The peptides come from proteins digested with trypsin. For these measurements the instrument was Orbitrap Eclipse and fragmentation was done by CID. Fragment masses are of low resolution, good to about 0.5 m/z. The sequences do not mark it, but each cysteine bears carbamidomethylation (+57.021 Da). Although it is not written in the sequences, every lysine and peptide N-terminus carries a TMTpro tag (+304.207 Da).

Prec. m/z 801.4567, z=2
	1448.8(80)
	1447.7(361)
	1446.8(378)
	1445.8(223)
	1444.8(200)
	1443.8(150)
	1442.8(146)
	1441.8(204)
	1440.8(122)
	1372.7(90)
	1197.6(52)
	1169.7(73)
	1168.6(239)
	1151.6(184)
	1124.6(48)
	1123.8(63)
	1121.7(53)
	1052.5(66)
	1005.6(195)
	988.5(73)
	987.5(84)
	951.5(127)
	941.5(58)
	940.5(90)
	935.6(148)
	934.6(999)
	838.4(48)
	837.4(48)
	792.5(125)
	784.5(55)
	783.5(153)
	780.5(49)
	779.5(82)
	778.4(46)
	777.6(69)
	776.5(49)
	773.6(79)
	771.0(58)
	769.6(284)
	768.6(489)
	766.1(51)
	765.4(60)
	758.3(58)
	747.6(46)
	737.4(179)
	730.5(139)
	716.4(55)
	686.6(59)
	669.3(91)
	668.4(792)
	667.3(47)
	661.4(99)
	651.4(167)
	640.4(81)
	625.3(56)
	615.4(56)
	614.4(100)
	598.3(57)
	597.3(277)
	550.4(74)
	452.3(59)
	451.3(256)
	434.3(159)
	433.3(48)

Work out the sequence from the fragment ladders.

The precursor sits at m/z 801.4567 with charge 2+, so the neutral mass is 1600.899 Da.

In the y series, reading runs from the C-terminus and begins at water plus a proton (19.018):
y1 451.3: +432.3 = K(+304.21)
y2 550.4: +99.1 = V
y3 651.4: +101.0 = T
y? 837.4: +186.0 = a gap consistent with W, or A + D, or E + G, or S + V
y? 934.6: +97.2 = P
y? 1005.6: +71.0 = A
y? 1168.6: +163.0 = Y
Remainder from the last y ion to MH+: 433.3 = E with the terminal +304.21

b ladder, read from the N-terminal end, beginning with a proton (1.007):
b1 434.3: +433.3 = E with the terminal +304.21
b2 597.3: +163.0 = Y
b3 668.4: +71.1 = A
b4 765.4: +97.0 = P
b? 951.5: +186.1 = a gap consistent with W, or A + D, or E + G, or S + V
b? 1052.5: +101.0 = T
b? 1151.6: +99.1 = V
Difference between MH+ less water and the last b ion: 432.3 = K(+304.21)

Reading, N- to C-terminus: EYAP(186.1 Da)TVK (unresolved stretches are given as masses).

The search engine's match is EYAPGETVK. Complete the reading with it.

186.1 = GE (calculated 186.064)
Total: 1600.896 Da calculated, 1600.899 Da from the precursor.

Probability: 99%
Peaks accounted for: 433.3 y1-H2O; 434.3 b1; 451.3 y1; 452.3 y1 iso1; 550.4 y2; 597.3 b2; 598.3 b2 iso1; 640.4 a3; 651.4 y3; 668.4 b3; 669.3 b3 iso1; 737.4 a4; 765.4 b4; 792.5 parent-H2O 2+; 837.4 y5; 934.6 y6; 935.6 y6 iso1; 951.5 b6; 987.5 y7-H2O; 1005.6 y7; 1052.5 b7; 1151.6 b8; 1168.6 y8; 1169.7 y8 iso1